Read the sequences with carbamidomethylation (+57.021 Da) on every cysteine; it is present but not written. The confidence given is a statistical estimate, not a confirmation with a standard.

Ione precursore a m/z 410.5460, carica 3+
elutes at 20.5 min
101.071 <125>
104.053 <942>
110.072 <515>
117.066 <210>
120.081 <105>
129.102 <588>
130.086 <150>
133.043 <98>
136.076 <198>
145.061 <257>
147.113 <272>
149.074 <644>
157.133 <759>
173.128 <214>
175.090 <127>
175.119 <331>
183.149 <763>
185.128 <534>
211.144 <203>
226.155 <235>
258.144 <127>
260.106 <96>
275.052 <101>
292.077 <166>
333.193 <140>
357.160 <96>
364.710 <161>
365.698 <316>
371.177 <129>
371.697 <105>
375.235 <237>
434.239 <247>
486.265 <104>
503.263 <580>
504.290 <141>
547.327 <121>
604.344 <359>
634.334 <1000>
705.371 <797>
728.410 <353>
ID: MCPLPKPMQK
Est. probability: 85%
Other possibilities: another sequence or form, probability 15%
Molecular formula: C53H92N14O13S3
Calculated monoisotopic mass: 1228.6130 Da
Mass error: +2.5 ppm
Matched intensity: 30%
Cleavages seen: 4 of 9
Observed mass: 1228.616 Da
Identified fragments: 147.113 y1, 503.263 y4, 728.410 y6, 364.710 y6++, 292.077 b2, 129.102 y1-H2O, 130.086 y1-NH3, 258.144 y2-NH3, 357.160 int PMQ, 371.177 int CPL, 101.071 Imm-Q, 104.053 Imm-M, 133.043 Imm-C(cam)

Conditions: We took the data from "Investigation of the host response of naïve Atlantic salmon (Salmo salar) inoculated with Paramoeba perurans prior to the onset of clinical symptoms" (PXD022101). Taxonomy: Salmo salar. Sample details: material: blood serum. Digested with trypsin. MS instrument: Q Exactive | fragmentation: HCD.